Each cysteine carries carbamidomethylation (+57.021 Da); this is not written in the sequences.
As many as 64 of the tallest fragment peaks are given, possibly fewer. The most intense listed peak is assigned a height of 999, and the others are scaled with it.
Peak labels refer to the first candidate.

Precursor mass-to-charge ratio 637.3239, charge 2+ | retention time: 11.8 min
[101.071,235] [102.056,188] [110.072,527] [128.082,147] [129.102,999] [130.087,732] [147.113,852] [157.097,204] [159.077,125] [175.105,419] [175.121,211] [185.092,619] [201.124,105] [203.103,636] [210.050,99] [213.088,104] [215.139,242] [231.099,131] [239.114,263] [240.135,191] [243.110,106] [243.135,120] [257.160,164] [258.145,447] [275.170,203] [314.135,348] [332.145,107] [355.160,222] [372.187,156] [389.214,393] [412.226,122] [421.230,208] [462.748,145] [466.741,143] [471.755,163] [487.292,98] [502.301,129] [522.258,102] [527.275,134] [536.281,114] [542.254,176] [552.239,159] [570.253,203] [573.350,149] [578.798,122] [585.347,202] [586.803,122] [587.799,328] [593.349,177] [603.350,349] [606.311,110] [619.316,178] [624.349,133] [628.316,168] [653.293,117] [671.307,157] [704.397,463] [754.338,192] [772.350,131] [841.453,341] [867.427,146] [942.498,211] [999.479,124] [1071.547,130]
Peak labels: [(101.071, "immonium Q"), (102.056, "immonium E"), (110.072, "immonium H"), (129.102, "y1-18"), (130.087, "y1-17"), (147.113, "y1"), (175.105, "a2"), (185.092, "b2-18"), (203.103, "b2"), (213.088, "int. TE-18"), (215.139, "int. TI"), (231.099, "int. TE"), (239.114, "int. TH"), (243.110, "int. NQ"), (257.160, "y2-18"), (258.145, "y2-17"), (275.170, "y2"), (314.135, "b3-18"), (332.145, "b3"), (372.187, "y3-17"), (389.214, "y3"), (412.226, "y7-18(2+)"), (421.230, "y7(2+)"), (462.748, "y8-18(2+)"), (471.755, "y8(2+)"), (502.301, "y4"), (527.275, "y9-18(2+)"), (536.281, "y9(2+)"), (542.254, "a5"), (552.239, "b5-18"), (570.253, "b5"), (586.803, "y10(2+)"), (603.350, "y5"), (628.316, "precursor-18(2+)"), (653.293, "b6-18"), (671.307, "b6"), (704.397, "y6"), (754.338, "b7-18"), (772.350, "b7"), (841.453, "y7"), (867.427, "b8-18"), (942.498, "y8"), (999.479, "b9"), (1071.547, "y9")]
Proposed peptide: TTETHTTINQK, probability 99%
PTMs: none
Elemental formula: C52H88N16O21
Monoisotopic mass: 1272.6310 Da
Mass error: +1.8 ppm
Explained intensity: 79%
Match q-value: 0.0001
Protein: Rootletin-like coiled-coil domain-containing protein (lfi-1, A0A5E4LWV7)

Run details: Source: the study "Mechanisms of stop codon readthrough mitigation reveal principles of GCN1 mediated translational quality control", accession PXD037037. Species listed for the study: Caenorhabditis elegans and Homo sapiens. Enzymatic digestion was performed using trypsin. The mass spectrometer used was Q Exactive HF, with HCD as the fragmentation method.